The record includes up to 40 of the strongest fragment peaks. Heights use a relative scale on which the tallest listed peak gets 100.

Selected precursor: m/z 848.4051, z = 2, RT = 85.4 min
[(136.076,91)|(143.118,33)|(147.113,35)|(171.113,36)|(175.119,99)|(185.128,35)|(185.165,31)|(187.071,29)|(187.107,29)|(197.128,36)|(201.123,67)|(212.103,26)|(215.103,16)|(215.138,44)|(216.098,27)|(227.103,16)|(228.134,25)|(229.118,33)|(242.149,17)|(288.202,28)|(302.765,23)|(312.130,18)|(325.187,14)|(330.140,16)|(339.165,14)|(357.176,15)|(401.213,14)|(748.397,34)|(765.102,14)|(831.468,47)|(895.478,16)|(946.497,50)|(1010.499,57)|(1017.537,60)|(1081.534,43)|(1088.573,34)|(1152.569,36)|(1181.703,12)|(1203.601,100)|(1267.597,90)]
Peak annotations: y1 175.12; b3 216.10; y2 288.20; b5-H2O 312.13; b5 330.14; int(VDAA) 357.18; y6 748.40; y7-CH4SO 831.47; y7 895.48; y8-CH4SO 946.50; y8 1010.50; y9-CH4SO 1017.54; y9 1081.53; y10-CH4SO 1088.57; y10 1152.57; y11-CH4SO 1203.60; y11 1267.60
Putative peptide: SGAGGVDAADFAEM[Oxidation]LLR
Certainty: secure
Alternative assignments: none
Modifications: oxidation on M14
Monoisotopic mass: 1694.7934 Da
Bonds covered: 10 of 16
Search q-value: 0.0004
Order not shown by the fragments: S1-A3, A12-L15

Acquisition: Dental calculus demineralized, proteins extracted with a modified SP3 protocol, digested and analysed by LC-MS/MS on a Thermo Q Exactive. Proteins were proteolysed with trypsin. Acquisition instrument: Q Exactive.